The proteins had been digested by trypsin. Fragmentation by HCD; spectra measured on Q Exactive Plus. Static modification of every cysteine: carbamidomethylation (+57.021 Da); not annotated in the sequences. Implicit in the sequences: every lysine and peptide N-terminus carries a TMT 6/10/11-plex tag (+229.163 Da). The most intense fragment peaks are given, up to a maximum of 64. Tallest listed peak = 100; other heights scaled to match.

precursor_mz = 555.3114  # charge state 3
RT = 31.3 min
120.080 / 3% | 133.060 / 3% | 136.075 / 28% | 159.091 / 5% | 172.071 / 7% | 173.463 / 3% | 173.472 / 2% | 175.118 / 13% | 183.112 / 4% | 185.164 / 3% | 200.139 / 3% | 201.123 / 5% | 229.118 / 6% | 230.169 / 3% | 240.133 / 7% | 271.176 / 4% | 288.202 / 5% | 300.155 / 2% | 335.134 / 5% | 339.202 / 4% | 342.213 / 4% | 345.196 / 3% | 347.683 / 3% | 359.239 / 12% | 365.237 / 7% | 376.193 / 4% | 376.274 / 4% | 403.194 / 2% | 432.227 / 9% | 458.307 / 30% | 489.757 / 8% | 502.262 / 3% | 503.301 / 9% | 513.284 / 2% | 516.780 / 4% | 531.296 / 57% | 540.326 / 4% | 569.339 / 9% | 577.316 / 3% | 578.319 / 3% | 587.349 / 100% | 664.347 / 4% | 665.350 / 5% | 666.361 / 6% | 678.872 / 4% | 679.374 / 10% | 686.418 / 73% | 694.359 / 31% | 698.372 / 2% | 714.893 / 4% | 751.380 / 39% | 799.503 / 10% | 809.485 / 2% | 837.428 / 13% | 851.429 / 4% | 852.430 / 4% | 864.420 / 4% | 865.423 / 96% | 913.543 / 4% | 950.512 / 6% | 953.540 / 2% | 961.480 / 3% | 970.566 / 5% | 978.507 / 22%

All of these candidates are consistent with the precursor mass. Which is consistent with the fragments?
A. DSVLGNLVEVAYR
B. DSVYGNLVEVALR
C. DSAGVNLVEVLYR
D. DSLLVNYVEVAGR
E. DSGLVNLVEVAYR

It is B, DSVYGNLVEVALR.

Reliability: near certain
Labelled peaks:
* 136.075 = imm(Y)
* 172.071 = internal GN
* 175.118 = y1
* 201.123 = internal VE-28
* 229.118 = internal VE
* 230.169 = intact tag
* 271.176 = y2-17
* 288.202 = y2
* 300.155 = internal EVA
* 335.134 = internal YGN
* 342.213 = y3-17
* 345.196 = b1
* 359.239 = y3
* 432.227 = b2
* 458.307 = y4
* 503.301 = a3
* 513.284 = b3-18
* 531.296 = b3
* 569.339 = y5-18
* 587.349 = y5
* 666.361 = a4
* 686.418 = y6
* 694.359 = b4
* 751.380 = b5
* 799.503 = y7
* 837.428 = a6
* 865.423 = b6
* 913.543 = y8
* 950.512 = a7
* 953.540 = y9-17
* 961.480 = b7-17
* 970.566 = y9
* 978.507 = b7